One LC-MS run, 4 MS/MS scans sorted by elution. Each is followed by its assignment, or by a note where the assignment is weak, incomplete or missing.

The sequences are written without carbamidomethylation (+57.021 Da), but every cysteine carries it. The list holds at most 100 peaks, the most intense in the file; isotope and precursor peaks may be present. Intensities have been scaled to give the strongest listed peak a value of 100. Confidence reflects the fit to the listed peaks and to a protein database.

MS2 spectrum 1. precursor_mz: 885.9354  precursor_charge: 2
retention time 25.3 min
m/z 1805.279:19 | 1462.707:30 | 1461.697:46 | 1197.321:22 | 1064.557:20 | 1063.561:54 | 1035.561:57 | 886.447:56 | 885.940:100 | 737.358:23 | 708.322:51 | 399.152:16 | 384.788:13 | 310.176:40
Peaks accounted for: 310.176 (y2); 399.152 (int(PEGD)); 708.322 (y6); 737.358 (b6); 885.940 (precursor^2); 886.447 (precursor^2 13C); 1035.561 (a9); 1063.561 (b9); 1064.557 (b9 13C); 1461.697 (b13); 1462.707 (b13 13C)
Sequence: (ac)-SRPEPQVQVPEGDYK
Certainty: 0.60
Other possibilities: none of these 0.40

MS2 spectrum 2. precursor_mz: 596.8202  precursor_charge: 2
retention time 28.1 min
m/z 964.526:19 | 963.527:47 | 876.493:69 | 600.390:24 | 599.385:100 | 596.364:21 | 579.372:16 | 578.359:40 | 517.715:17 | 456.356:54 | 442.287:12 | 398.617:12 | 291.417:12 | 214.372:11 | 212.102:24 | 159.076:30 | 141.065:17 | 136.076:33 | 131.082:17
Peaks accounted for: 131.082 (a2); 136.076 (Y immonium); 141.065 (b2-H2O); 159.076 (b2); 212.102 (b3-H2O); 599.385 (y5); 600.390 (y5 13C); 876.493 (y8); 963.527 (y9); 964.526 (y9 13C)
Sequence: ASASGGYPLTLR
Certainty: 0.90
Formula: C52H85N15O17 | Precursor mass error: +0.9 ppm | Bond coverage: 4 of 11

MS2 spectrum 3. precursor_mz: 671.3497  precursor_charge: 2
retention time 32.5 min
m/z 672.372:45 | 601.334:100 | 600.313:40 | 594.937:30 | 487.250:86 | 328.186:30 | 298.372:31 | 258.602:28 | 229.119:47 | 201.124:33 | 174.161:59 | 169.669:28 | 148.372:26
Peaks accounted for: 201.124 (a2); 229.119 (b2); 328.186 (b3); 487.250 (y4)
Sequence: EVVLDLADPENK
Certainty: 0.90
Formula: C58H96N14O22 | Precursor mass error: +1.9 ppm | Bond coverage: 3 of 11

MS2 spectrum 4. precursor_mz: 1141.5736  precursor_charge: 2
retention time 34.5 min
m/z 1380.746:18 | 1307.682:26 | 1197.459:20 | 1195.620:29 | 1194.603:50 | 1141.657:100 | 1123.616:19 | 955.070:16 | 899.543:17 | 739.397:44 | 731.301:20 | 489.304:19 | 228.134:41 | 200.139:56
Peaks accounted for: 200.139 (a2); 228.134 (b2); 489.304 (y4); 731.301 (b7-NH3); 739.397 (y6); 1194.603 (y10); 1307.682 (y11)
Sequence: NIYDANGNLINNNISYTQLK
Certainty: 0.90
Formula: C99H156N28O34 | Precursor mass error: -0.5 ppm | Bond coverage: 5 of 19

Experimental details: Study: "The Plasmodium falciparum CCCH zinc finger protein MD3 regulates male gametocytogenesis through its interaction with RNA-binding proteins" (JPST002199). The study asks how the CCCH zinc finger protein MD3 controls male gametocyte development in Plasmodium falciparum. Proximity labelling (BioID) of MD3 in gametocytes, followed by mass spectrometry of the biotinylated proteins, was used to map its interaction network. Sample conditions: organism: Plasmodium falciparum. The digestion used trypsin. Fragmentation was done with HCD.